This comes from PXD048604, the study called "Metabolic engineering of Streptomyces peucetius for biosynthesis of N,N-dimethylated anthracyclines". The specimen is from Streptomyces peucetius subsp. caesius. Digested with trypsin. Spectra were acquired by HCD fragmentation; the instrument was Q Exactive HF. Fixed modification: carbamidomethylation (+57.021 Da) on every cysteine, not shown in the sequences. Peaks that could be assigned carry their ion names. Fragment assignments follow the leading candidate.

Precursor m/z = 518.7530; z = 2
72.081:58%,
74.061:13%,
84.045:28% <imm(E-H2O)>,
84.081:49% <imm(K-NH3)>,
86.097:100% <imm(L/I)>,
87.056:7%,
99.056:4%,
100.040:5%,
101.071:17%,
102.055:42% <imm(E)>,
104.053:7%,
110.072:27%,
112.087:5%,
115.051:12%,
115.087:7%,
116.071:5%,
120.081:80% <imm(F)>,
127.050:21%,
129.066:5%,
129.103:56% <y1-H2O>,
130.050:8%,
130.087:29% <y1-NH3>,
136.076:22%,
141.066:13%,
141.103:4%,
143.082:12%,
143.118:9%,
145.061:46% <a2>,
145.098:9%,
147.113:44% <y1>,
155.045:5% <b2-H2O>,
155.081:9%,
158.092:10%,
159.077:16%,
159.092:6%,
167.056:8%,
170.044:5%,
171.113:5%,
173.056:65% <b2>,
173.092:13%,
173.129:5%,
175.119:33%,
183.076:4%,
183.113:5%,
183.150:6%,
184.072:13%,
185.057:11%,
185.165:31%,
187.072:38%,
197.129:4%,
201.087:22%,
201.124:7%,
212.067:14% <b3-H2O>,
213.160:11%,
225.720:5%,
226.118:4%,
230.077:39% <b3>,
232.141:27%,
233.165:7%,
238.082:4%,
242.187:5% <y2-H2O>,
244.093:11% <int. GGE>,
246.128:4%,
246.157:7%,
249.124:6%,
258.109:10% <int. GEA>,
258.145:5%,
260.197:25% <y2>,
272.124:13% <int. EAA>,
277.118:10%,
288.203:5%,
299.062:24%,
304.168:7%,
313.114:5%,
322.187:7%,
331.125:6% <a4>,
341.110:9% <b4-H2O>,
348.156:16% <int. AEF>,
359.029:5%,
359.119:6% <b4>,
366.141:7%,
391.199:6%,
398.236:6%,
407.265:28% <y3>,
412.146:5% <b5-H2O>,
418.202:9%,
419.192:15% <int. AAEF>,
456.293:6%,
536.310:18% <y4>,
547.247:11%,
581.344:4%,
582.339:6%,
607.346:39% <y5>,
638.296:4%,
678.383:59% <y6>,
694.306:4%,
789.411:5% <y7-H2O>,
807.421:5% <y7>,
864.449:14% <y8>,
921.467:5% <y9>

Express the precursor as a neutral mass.
1035.491 Da, i.e. (m/z − 1.00728) × 2.

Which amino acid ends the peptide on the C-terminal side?
Lysine (K).

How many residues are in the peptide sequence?
The peptide is 10 residues long.

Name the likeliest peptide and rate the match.
1) N[Deamidated]GGEAAEFLK (confidence 0.99)

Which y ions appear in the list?
y1, y2, y3, y4, y5, y6, y7, y8 and y9.

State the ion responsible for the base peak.
The ion observed at m/z 86.097 is imm(L/I). It represents the immonium ion of leucine or isoleucine.